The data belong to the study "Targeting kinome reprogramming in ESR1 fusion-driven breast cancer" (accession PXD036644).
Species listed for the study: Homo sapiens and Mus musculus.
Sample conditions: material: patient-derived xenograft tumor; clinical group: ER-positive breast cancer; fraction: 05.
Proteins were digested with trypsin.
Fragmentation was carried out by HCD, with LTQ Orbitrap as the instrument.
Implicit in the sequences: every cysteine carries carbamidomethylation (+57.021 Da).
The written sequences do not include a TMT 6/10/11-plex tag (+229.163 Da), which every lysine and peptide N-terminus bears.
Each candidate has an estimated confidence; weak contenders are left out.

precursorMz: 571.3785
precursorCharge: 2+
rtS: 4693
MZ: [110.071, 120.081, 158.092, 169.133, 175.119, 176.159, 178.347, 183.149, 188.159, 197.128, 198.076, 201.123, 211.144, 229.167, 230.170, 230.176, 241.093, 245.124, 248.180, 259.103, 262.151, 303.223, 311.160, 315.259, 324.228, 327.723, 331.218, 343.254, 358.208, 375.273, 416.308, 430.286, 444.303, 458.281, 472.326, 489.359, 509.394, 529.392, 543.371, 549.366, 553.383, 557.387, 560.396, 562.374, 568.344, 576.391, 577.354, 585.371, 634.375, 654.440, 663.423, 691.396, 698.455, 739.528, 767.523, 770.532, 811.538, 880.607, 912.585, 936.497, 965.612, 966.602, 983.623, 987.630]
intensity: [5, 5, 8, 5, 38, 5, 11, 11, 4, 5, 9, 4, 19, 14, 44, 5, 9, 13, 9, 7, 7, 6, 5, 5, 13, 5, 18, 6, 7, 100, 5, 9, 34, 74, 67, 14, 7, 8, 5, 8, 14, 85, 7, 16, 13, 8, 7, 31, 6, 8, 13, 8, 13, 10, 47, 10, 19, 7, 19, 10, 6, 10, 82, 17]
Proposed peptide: TLLPLISR
Confidence: 99%
PTMs: only the fixed ones
Formula: C50[13C]4H97N12[15N]O13
Calculated monoisotopic mass: 1140.7433 Da
Intensity explained: 41%
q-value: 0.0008
Species: Mus musculus
Neutral mass: 1140.742 Da
Order taken from the database: none
Peak labels:
m/z 158.09: y1-NH3
m/z 175.12: y1
m/z 230.17: cleaved tag
m/z 245.12: y2-NH3
m/z 262.15: y2
m/z 303.22: a1
m/z 324.23: int(LLP)
m/z 331.22: b1
m/z 358.21: y3-NH3
m/z 416.31: a2
m/z 444.30: b2
m/z 529.39: a3
m/z 557.39: b3
m/z 562.37: p-H2O(2+)
m/z 568.34: y5-NH3
m/z 585.37: y5
m/z 654.44: b4
m/z 698.46: y6
m/z 739.53: a5
m/z 767.52: b5
m/z 811.54: y7
m/z 880.61: b6